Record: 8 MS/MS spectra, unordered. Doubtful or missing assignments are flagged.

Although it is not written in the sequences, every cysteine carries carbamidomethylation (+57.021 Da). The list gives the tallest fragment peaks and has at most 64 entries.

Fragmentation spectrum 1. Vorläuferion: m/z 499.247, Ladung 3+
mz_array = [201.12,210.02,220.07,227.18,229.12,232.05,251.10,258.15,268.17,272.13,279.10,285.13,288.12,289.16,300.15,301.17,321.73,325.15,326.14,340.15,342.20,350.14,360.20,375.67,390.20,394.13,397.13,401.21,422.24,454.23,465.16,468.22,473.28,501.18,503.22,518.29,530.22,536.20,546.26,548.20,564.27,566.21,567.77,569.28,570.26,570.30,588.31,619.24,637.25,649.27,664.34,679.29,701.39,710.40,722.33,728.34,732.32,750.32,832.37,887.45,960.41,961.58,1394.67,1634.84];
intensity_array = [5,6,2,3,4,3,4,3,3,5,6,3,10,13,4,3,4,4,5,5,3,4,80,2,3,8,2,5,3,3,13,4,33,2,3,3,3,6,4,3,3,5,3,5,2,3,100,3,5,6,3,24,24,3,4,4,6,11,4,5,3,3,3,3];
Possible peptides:
- TLFHMDSEIFQK (90%)
Mods: none
Monoisotopic mass: 1494.7177 Da
Share of listed intensity explained: 3%
Cleavages seen: 4 of 11
Neutral mass: 1494.719 Da
Peak annotations: y3 at 422.24 | y4-NH3 at 518.29 | y9 2+ at 567.77 | b7 at 832.37 | y11 at 1394.67

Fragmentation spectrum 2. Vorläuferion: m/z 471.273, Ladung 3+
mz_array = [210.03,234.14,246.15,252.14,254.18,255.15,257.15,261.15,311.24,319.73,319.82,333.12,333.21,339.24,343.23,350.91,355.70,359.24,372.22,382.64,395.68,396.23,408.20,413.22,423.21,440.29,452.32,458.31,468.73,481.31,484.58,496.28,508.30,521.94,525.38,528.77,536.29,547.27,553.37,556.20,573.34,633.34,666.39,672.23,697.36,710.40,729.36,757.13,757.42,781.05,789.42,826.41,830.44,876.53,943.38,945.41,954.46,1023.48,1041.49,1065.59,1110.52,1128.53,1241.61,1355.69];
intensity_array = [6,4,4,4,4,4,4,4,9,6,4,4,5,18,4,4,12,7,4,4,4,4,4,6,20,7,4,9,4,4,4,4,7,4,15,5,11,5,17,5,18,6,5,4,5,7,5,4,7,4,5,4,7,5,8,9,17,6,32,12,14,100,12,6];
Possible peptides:
- REHLPLAVYVSK (90%)
Mods: none
Monoisotopic mass: 1410.7983 Da
Share of listed intensity explained: 11%
Cleavages seen: 6 of 11
Neutral mass: 1410.797 Da
Peak annotations: y3 at 333.21 | b3 at 423.21 | y4 at 496.28 | a4 at 508.30 | b4 at 536.29 | b5 at 633.34 | y6 at 666.39 | y8 at 876.53

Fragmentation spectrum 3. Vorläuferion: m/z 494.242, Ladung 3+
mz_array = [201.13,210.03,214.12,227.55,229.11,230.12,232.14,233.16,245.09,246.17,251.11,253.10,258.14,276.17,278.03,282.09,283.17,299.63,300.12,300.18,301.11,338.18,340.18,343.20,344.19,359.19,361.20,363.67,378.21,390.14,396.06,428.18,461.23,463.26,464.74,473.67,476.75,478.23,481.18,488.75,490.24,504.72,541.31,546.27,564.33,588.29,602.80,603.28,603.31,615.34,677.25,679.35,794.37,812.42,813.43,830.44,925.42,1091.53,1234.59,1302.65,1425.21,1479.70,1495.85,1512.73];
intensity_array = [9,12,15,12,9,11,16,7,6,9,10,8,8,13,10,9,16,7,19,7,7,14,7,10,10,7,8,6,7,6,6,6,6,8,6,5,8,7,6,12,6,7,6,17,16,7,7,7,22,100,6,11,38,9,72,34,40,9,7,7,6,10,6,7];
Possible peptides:
- DIEVVMDDFGKGR (90%)
Mods: none
Monoisotopic mass: 1479.7028 Da
Share of listed intensity explained: 18%
Cleavages seen: 5 of 12
Neutral mass: 1479.704 Da
Peak annotations: a2 at 201.13 | y2 at 232.14 | y6 2+ at 340.18 | y5 at 564.33 | y6 at 679.35 | y7 at 794.37 | y8 at 925.42 | y11-H2O at 1234.59

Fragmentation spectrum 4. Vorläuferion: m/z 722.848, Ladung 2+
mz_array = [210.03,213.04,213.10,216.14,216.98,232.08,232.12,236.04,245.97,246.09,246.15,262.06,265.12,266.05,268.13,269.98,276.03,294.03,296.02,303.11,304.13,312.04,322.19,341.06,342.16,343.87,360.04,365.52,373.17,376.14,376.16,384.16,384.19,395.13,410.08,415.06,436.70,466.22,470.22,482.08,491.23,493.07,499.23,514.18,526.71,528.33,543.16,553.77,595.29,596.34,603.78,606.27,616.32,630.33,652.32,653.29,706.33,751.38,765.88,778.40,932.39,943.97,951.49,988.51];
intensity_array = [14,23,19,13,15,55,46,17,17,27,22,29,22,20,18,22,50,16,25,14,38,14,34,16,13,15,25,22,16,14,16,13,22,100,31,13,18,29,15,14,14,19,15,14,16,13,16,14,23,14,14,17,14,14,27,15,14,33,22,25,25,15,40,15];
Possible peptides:
- YACVSLVGGTDFR (90%)
Mods: only the fixed ones
Monoisotopic mass: 1443.6816 Da
Share of listed intensity explained: 16%
Cleavages seen: 5 of 12
Neutral mass: 1443.681 Da
Peak annotations: y2 at 322.19 | b3 at 395.13 | y5 at 595.29 | y7 at 751.38 | y9 at 951.49

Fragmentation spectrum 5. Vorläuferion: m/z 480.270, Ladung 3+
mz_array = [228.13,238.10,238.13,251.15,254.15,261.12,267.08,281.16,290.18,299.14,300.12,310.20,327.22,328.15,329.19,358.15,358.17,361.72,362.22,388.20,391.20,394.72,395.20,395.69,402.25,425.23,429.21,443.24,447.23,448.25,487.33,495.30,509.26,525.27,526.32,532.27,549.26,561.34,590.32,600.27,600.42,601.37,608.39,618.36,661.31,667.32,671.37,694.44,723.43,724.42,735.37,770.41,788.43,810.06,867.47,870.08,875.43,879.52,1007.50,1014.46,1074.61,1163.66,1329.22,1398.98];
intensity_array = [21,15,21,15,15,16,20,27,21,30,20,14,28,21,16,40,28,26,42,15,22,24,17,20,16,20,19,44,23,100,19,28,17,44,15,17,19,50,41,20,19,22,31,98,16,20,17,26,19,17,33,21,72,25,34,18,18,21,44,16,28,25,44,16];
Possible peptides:
- ITEPIPPTTSNLR (90%)
Mods: none
Monoisotopic mass: 1437.7827 Da
Share of listed intensity explained: 15%
Cleavages seen: 4 of 12
Neutral mass: 1437.788 Da
Peak annotations: y7 2+ at 394.72 | y3 at 402.25 | y8 2+ at 443.24 | y5 at 590.32 | y7-H2O at 770.41 | y7 at 788.43 | y8-H2O at 867.47

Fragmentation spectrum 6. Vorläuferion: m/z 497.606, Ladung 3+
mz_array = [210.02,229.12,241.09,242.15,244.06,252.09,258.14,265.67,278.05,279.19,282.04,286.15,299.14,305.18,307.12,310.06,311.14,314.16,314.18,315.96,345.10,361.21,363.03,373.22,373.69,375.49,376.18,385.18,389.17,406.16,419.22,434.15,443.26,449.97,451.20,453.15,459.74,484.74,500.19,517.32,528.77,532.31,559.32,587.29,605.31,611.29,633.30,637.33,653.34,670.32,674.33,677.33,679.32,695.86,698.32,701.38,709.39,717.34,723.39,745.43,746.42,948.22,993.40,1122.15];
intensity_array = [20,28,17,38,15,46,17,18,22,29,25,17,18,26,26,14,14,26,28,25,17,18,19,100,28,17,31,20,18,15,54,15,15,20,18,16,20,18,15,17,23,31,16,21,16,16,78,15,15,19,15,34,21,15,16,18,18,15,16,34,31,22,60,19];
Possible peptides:
- KANDGFIPMSLIGK (90%)
Mods: none
Monoisotopic mass: 1489.7963 Da
Share of listed intensity explained: 18%
Cleavages seen: 4 of 13
Neutral mass: 1489.796 Da
Peak annotations: b3 at 314.18 | y7 2+ at 373.22 | y5 at 517.32 | b6 at 633.30 | y12-H2O 2+ at 637.33 | y7 at 745.43

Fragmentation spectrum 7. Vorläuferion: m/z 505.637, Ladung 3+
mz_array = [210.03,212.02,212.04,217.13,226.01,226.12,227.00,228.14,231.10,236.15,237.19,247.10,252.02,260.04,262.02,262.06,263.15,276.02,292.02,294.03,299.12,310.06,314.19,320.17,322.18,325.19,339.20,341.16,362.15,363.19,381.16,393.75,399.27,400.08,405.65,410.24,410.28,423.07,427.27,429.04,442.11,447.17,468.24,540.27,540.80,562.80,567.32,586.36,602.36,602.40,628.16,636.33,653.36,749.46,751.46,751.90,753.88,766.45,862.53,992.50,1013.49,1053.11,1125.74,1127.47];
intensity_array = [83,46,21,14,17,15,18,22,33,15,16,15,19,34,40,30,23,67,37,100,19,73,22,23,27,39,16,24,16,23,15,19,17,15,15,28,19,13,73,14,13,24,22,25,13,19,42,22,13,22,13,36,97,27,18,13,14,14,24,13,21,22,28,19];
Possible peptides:
- KNAIPEIFQTLLK (90%)
Mods: none
Monoisotopic mass: 1513.8868 Da
Share of listed intensity explained: 23%
Cleavages seen: 5 of 12
Neutral mass: 1513.889 Da
Peak annotations: b2-NH3 at 226.12 | b3 at 314.19 | a4 at 399.27 | b4-NH3 at 410.24 | b4 at 427.27 | b10-H2O 2+ at 562.80 | y5 at 602.40 | b6-NH3 at 636.33 | b6 at 653.36 | y6 at 749.46 | b7 at 766.45 | y7 at 862.53

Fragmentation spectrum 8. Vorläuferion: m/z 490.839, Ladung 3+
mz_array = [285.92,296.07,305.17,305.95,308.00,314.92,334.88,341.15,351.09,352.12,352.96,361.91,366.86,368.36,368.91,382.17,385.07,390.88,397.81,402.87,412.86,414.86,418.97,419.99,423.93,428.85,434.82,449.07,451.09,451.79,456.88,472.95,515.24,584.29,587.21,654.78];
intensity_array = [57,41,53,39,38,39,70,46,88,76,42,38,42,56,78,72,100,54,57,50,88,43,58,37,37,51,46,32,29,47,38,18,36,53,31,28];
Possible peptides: no confident match
Neutral mass: 1469.495 Da

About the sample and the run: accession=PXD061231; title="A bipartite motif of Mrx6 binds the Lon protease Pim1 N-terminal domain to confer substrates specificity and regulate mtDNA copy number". Sample from Saccharomyces cerevisiae. The study asks how the Pet20-domain protein Mrx6, with Pet20 and Mam33, regulates mitochondrial DNA copy number in budding yeast through the Lon protease Pim1. Mitochondrial proteomes and immunoprecipitates from wild-type and mutant strains were analysed by LC-MS/MS to find proteins stabilised when the Mrx6-Pim1 interaction is lost. The peptides result from digestion with trypsin. The instrument used was impact II. Fragments with a clear isotope pattern were recalculated as singly charged ions.